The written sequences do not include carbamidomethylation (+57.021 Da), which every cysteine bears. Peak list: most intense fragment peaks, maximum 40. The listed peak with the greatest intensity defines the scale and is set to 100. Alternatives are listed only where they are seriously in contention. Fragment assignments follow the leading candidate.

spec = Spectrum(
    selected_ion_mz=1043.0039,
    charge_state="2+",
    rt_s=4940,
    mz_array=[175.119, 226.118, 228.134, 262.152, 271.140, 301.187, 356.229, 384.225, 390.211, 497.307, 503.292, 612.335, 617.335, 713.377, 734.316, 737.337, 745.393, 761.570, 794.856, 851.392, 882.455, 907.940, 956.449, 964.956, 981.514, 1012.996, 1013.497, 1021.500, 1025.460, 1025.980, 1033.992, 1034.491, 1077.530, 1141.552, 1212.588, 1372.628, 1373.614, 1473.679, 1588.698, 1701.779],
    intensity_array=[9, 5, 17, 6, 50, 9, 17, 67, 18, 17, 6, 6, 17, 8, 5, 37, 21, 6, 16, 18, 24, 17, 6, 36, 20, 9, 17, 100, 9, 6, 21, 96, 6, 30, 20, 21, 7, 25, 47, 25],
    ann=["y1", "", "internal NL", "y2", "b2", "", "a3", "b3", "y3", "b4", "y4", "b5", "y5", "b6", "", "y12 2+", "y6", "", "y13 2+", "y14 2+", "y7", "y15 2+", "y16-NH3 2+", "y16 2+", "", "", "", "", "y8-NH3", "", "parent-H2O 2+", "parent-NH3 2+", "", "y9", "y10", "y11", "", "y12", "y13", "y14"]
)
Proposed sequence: [Carbamyl]-LNLLDTCAVCHQNIQSR (prob. 99%)
Monoisotopic mass: 2083.9891 Da | Precursor mass error: +2.0 ppm | Explained intensity: 79% | From protein: Transcription intermediary factor 1-alpha (TRIM24, O15164) | Position in protein: 50-66 | Taxon: Homo sapiens

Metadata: Species: Homo sapiens. Conditions of this sample: strain: U2OS; treatment: untreated; time: 0 h; extract: His10-SUMO-2 conjugate purification (denaturing). The protease used was trypsin. Fragmented by HCD.